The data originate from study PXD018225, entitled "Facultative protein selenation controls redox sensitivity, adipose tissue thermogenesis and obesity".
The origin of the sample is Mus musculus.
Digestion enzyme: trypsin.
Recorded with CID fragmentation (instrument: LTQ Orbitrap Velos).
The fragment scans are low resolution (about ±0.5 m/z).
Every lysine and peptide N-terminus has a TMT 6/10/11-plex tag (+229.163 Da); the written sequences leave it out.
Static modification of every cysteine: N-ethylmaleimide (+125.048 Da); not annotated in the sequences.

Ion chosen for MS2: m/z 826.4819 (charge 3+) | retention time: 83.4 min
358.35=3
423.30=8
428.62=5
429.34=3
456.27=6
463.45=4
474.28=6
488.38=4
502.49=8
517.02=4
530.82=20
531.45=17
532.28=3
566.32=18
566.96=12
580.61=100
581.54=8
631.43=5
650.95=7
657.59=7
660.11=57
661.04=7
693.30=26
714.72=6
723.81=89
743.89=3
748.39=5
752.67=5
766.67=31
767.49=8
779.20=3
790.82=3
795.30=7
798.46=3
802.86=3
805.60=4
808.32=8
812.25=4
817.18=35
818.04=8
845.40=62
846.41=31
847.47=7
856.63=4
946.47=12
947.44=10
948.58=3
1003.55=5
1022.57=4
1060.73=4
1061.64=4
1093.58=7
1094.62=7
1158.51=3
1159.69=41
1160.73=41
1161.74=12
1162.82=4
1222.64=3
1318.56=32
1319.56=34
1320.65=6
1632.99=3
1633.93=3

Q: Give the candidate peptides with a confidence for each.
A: KGVLFGVPGAFTPGCSK
ID confidence: 99%
Lower-ranked matches: none found

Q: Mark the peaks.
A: 423.30: y5++; 463.45: y2+; 502.49: b5++; 530.82: b6++; 580.61: b7++; 657.59: b9++; 660.11: y10++; 693.30: b10++; 748.39: y4+; 766.67: b11++; 808.32: b12-H2O++ or b12-NH3++; 817.18: b12++; 845.40: y5+; 846.41: y5+ M+1; 856.63: b4+; 946.47: y6+; 1003.55: b5+; 1060.73: b6+; 1061.64: b6+ M+1; 1093.58: y7+; 1159.69: b7+; 1318.56: y10+; 1319.56: y10+ M+1; 1632.99: b12+; 1633.93: b12+ M+1

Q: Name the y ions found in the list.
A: y2, y4, y5, y6, y7 and y10.

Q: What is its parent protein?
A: Peroxiredoxin-5, mitochondrial (Prdx5, P99029), residues 82 to 98.

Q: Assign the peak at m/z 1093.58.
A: m/z 1093.58 is due to y7+, that is, the last 7 residues (FTPGCSK), charge 1+.